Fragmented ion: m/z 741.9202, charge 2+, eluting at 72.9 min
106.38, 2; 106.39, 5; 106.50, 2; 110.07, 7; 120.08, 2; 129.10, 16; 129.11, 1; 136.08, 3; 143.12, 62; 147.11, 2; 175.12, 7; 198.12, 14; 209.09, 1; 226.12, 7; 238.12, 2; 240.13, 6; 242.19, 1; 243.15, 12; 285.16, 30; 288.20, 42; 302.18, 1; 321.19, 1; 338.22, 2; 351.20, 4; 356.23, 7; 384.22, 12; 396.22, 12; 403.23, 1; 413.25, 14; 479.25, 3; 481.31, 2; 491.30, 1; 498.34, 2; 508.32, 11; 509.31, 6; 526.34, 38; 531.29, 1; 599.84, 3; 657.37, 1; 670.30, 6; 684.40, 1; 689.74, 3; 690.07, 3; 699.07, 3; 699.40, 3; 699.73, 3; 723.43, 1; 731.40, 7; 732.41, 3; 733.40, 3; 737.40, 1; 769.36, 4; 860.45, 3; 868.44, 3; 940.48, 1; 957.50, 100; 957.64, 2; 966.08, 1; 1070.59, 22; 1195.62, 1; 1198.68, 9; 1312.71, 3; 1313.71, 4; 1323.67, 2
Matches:
1. (cam)-INKLPESLQDIR | 0.85
Formula: C64H111N19O21
Calculated monoisotopic mass: 1481.8202 Da
Backbone bonds with an ion: 10 of 11
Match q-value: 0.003
Protein match: Vitellogenin (NEMVEDRAFT_v1g205229, A7S177)
Measured neutral mass: 1481.826 Da
Order not fixed by the main ion series: S7-L8
Peak annotations:
957.50 → y8
143.12 → a1
288.20 → y2
526.34 → b4
285.16 → b2
1070.59 → y9
413.25 → b3
243.15 → int. NK
396.22 → b3-NH3
508.32 → b4-H2O
1198.68 → y10
175.12 → y1
731.40 → y6
356.23 → int. NKL
670.30 → int. PESLQD
509.31 → b4-NH3
1313.71 → y11 iso1
733.40 → precursor-NH3^2
1312.71 → y11
860.45 → y7
479.25 → y8^2
599.84 → y10^2
498.34 → a4
940.48 → y8-NH3
531.29 → y4
1195.62 → b10
242.19 → int. KL
403.23 → y3

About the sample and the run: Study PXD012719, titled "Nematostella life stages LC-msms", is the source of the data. The sample analysed here came from Nematostella vectensis. Proteolysis was carried out with trypsin. Fragmentation was carried out by HCD, with Q Exactive as the instrument.